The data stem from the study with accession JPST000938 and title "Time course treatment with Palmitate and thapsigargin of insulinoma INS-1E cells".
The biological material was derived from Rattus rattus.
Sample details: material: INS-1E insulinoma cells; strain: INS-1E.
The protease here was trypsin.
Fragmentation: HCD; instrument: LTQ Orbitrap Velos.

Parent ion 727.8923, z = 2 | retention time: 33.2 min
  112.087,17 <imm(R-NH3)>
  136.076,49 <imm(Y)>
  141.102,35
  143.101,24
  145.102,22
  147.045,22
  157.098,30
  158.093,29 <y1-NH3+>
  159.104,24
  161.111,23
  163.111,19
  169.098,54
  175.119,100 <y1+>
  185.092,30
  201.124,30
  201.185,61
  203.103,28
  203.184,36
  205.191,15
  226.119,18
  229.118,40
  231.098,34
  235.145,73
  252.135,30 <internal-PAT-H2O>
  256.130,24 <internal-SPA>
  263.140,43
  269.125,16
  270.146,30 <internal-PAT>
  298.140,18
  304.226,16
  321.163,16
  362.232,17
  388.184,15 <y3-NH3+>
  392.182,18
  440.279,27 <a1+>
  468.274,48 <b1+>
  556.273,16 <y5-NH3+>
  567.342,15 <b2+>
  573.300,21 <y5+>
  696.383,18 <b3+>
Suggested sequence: [+304.2054]-YVEVSPATER - secure
Modifications: an iTRAQ 8-plex tag on the N-terminus
Calculated monoisotopic mass: 1453.7720 Da
Precursor error: -1.3 ppm
Bonds covered: 5 of 9
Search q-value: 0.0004
Neutral mass: 1453.770 Da